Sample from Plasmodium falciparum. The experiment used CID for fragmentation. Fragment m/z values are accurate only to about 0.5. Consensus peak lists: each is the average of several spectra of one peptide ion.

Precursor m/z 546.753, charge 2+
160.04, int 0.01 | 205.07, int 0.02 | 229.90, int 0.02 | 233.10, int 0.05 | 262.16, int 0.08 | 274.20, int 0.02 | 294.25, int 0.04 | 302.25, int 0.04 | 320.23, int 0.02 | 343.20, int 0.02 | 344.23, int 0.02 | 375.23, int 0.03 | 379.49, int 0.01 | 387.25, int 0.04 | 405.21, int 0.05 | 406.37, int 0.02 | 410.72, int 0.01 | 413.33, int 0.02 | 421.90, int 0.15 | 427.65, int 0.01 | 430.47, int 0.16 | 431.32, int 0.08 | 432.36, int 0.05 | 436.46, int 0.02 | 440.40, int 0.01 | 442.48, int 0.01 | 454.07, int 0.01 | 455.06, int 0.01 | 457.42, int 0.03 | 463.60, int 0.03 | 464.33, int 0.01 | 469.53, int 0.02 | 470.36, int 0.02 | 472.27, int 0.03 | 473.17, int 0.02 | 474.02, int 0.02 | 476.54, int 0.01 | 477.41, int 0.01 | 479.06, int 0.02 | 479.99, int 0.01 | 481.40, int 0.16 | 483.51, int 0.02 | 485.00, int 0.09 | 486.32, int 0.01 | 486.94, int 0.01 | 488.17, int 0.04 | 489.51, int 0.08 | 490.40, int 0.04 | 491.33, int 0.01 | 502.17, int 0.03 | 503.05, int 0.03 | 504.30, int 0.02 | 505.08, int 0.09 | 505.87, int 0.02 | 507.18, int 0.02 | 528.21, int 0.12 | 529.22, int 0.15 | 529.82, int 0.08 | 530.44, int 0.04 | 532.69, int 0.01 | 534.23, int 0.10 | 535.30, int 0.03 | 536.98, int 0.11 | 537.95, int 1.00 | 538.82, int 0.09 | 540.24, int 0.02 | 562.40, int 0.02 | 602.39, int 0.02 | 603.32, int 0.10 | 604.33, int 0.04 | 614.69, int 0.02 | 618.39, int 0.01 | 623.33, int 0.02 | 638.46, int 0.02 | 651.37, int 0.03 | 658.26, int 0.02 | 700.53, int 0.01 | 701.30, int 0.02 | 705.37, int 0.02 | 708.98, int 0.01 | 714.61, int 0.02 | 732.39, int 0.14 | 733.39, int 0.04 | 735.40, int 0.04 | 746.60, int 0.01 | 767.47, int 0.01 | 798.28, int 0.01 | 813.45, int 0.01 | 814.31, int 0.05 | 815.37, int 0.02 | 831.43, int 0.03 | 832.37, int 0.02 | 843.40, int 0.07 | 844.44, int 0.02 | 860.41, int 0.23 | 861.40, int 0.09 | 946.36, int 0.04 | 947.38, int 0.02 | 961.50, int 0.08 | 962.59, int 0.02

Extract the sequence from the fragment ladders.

Since the precursor at m/z 546.753 has charge 2+, its neutral mass is 1091.491 Da.

The y ions, taken from the C-terminus, build up from water plus a proton (19.018):
y2 262.16: +243.14 = a gap consistent with D + K/Q, or E + N, or G + W, or R + S
y3 375.23: +113.07 = L/I
y5 603.32: +228.09 = a gap consistent with D + L/I, or E + V, or M + P, or N + N
y6 732.39: +129.07 = E
y7 860.41: +128.02 = K/Q
y8 961.50: +101.09 = T
From the end of the y ladder to the whole peptide (MH+): 131.00 = M

b-ion ladder, read starting at the N-terminus, from a single proton (1.007):
b2 233.10: +232.09 = a gap consistent with C + E, or M + T
b 831.43: +598.33 = an unassigned stretch
b 946.36: +114.93 = D
End of the b ladder to MH+ - H2O: 128.13 = K/Q

What the steps support is MT(K/Q)E<gap 228.09>LD(K/Q); they leave the rest open. Read L as L or I.

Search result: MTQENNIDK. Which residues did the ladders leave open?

228.09 = NN (calculated 228.086)
The whole peptide comes to 1091.492 Da, against 1091.491 measured.

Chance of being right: 99%
Annotation:
- y2, 262.16
- y3, 375.23
- y5, 603.32
- y5++, 302.25
- y6, 732.39
- y7, 860.41
- y8, 961.50
- y8++, 481.40
- b2, 233.10
- b7, 831.43
- b8, 946.36
- y7-NH3, 843.40
- y7-H2O++, 421.90
- b3-H2O, 343.20
- b7-NH3, 814.31
- a2, 205.07
- parent-H2O++, 537.95
- y6 M+1, 733.39
- b7-NH3 M+1, 815.37
- b7 M+1, 832.37
- y7-NH3 M+1, 844.44
- y7 M+1, 861.40
- b8 M+1, 947.38
- y8 M+1, 962.59